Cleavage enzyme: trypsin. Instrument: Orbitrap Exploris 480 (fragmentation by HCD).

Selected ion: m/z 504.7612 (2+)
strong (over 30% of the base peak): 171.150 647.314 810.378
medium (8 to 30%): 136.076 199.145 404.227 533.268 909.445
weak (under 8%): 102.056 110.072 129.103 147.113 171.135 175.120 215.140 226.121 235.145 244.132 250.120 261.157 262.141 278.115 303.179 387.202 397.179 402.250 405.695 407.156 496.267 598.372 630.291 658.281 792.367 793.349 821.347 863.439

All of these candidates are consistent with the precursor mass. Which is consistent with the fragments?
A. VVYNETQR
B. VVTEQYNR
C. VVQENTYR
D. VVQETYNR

Choose A, VVYNETQR. Matched fragment ions of the b and y series: 9 for A, 5 for B, 5 for C and 5 for D.

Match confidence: 99%
Peak identities:
- 102.056: imm(E)
- 136.076: imm(Y)
- 171.150: a_2
- 175.120: y_1
- 199.145: b_2
- 250.120: int. YN-CO
- 278.115: int. YN
- 303.179: y_2
- 387.202: y_3-NH3
- 397.179: y_6-NH3++
- 404.227: y_3
- 405.695: y_6++
- 407.156: int. YNE
- 533.268: y_4
- 630.291: y_5-NH3
- 647.314: y_5
- 792.367: y_6-H2O
- 793.349: y_6-NH3
- 810.378: y_6
- 909.445: y_7